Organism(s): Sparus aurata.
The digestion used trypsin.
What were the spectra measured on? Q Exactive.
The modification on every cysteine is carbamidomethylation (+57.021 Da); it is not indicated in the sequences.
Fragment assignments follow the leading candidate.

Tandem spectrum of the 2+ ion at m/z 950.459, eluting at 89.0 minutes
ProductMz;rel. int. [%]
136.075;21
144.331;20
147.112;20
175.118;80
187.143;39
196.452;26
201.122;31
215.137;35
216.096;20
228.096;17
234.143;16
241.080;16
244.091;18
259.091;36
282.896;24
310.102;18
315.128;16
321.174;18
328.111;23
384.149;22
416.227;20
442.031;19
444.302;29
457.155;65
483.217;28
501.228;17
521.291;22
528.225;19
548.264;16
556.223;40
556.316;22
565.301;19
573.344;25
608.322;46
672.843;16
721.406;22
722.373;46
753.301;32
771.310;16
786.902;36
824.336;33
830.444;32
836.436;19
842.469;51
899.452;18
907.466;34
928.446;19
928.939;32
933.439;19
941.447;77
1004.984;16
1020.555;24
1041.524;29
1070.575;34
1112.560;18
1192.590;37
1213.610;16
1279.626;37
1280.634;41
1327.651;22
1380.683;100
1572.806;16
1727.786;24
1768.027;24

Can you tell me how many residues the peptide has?
17 residues.

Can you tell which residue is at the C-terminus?
Arginine, symbol R.

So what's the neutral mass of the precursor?
Applying (m/z − 1.00728) × 2 yields 1898.903 Da.

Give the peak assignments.
y1 = 175.118 | b3-H2O = 310.102 | b3 = 328.111 | y3 = 444.302 | b4 = 457.155 | a5 = 528.225 | b5 = 556.223 | y4-NH3 = 556.316 | y10++ = 565.301 | y4 = 573.344 | y12++ = 672.843 | y13++ = 722.373 | b7-H2O = 753.301 | b7 = 771.310 | y14++ = 786.902 | b8-H2O = 824.336 | y7 = 830.444 | parent-H2O++ = 941.447 | y9-NH3 = 1041.524 | y10-NH3 = 1112.560 | y11-NH3 = 1213.610 | y12-NH3 = 1327.651 | y14 = 1572.806

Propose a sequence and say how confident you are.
{"[Gln->pyro-Glu]-QSEEVNTAVEAGEEIRR": "99%"}

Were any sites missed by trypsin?
1 left uncut: after R16.

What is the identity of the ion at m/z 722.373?
m/z 722.373 is y13++: the last 13 residues (VNTAVEAGEEIRR), charge 2+.

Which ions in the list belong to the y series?
y1, y3, y4, y7, y10, y12, y13 and y14.

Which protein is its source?
Myosin-10-like (myh14, A0A671X9Y8), residues 1439 to 1455.